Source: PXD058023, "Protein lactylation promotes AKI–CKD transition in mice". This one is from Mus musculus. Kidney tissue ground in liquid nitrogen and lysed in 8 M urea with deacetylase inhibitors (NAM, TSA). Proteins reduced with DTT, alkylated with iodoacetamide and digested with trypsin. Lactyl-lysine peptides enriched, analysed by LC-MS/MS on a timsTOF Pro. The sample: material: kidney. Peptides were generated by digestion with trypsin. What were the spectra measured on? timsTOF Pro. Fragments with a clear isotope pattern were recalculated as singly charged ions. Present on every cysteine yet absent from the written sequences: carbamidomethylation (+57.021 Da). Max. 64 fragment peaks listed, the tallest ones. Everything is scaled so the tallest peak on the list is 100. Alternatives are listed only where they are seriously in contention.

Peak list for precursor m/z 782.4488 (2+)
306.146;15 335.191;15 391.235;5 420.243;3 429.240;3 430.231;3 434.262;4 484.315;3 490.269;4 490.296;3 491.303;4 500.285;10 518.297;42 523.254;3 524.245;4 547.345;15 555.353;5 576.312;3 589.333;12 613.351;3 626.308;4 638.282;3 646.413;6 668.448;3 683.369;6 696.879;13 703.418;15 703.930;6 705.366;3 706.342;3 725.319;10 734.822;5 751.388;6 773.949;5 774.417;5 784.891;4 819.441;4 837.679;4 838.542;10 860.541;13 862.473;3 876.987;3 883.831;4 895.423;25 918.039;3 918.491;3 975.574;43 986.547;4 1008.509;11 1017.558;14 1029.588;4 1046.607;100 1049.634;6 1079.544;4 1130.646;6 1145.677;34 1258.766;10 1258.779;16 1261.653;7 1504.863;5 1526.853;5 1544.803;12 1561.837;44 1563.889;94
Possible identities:
1. SAFLVADK[hydroxyisobutyryl]VIVTSK (confidence 90%)
Modifications: hydroxyisobutyrylation on K8 | Calculated mass: 1562.8920 Da | Backbone bonds with an ion: 10 of 13 | From protein: Endoplasmin (Hsp90b1, P08113) | Position in protein: 201-214 | Protein's organism: Mus musculus | Measured neutral mass: 1562.883 Da | Peptide ends: one end was not made by the enzyme | Order taken from the database: S1-A2, T12-K14
Peak identities: 306.15 is b3 | 335.19 is y3 | 434.26 is y4 | 500.29 is b5-H2O | 518.30 is b5 | 547.35 is y5 | 589.33 is b6 | 646.41 is y6 | 703.42 is y12^2 | 860.54 is y7 | 918.49 is b8 | 975.57 is y8 | 1017.56 is b9 | 1029.59 is y9-NH3 | 1046.61 is y9 | 1130.65 is b10 | 1145.68 is y10 | 1258.77 is y11 | 1563.89 is p